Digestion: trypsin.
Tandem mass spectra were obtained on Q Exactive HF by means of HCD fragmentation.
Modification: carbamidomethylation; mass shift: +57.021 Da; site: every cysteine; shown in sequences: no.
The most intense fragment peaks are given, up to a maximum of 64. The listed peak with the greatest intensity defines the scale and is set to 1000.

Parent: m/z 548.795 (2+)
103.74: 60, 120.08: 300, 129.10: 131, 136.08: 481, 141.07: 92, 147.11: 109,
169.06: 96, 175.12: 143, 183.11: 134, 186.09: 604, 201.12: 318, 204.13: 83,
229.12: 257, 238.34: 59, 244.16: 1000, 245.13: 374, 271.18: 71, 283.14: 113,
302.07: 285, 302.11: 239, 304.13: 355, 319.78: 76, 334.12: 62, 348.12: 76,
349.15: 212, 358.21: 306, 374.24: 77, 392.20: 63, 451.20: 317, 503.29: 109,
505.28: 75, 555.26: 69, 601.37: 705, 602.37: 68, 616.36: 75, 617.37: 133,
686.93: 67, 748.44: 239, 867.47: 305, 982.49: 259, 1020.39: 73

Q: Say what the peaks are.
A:
  244.16 y2
  601.37 y5
  186.09 b2
  136.08 imm(Y)
  245.13 FP internal
  358.21 PFI internal
  120.08 imm(F)
  748.44 y6
  349.15 b3
  129.10 y1-18
  147.11 y1
  169.06 b2-17
  505.28 FPFI internal
  555.26 YFPF internal
  392.20 FPF internal

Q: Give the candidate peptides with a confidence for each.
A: ANYFPFIPK
Estimated probability: 99%

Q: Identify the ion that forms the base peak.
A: You are looking at y2 at m/z 244.16, which corresponds to the last 2 residues (PK), charge 1+.

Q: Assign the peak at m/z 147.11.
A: Ion y1 is the peak at m/z 147.11: the last residue (K), charge 1+.

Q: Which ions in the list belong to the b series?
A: b2 and b3.

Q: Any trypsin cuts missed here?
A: There are none.